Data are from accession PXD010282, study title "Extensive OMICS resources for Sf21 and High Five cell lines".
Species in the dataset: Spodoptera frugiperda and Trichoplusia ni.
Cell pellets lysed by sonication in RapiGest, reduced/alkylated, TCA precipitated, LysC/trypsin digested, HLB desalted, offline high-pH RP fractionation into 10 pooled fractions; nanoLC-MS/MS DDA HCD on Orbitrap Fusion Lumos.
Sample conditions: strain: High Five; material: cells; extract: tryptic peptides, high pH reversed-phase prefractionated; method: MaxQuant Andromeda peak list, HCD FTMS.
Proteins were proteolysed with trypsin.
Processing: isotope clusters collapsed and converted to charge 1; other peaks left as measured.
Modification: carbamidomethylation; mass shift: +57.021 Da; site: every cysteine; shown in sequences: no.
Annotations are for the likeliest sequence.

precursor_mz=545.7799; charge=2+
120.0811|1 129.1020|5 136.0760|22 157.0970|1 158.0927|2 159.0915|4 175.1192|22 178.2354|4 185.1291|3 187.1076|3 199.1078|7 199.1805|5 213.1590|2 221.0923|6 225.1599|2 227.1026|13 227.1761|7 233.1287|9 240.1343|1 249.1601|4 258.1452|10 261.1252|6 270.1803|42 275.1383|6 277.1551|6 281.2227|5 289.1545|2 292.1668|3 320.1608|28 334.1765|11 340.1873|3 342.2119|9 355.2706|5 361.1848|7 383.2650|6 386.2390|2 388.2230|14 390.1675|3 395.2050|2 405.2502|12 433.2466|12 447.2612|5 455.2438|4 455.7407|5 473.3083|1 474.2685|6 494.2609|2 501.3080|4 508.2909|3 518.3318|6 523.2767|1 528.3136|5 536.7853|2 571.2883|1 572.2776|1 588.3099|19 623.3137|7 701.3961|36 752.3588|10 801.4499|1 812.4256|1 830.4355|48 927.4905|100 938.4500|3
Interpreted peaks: 927.4905 = y8; 830.4355 = y7; 701.3961 = y6; 136.0760 = imm. Y; 175.1192 = y1; 588.3099 = y5; 227.1026 = internal PE; 233.1287 = a2; 361.1848 = y3; 199.1078 = internal PE-CO; 474.2685 = y4; 261.1252 = b2; 455.7407 = y8-NH3 2+; 455.2438 = y8-H2O 2+; 340.1873 = internal PEL; 390.1675 = b3; 158.0927 = y1-NH3; 812.4256 = y7-H2O; 571.2883 = y5-NH3
Proposed peptides:
1. YPELNLGER (99%)
Calculated mass: 1089.5455 Da
Error: -0.2 ppm
Intensity explained: 54%
Bond coverage: 7 of 8
Organism: Trichoplusia ni
Observed mass: 1089.545 Da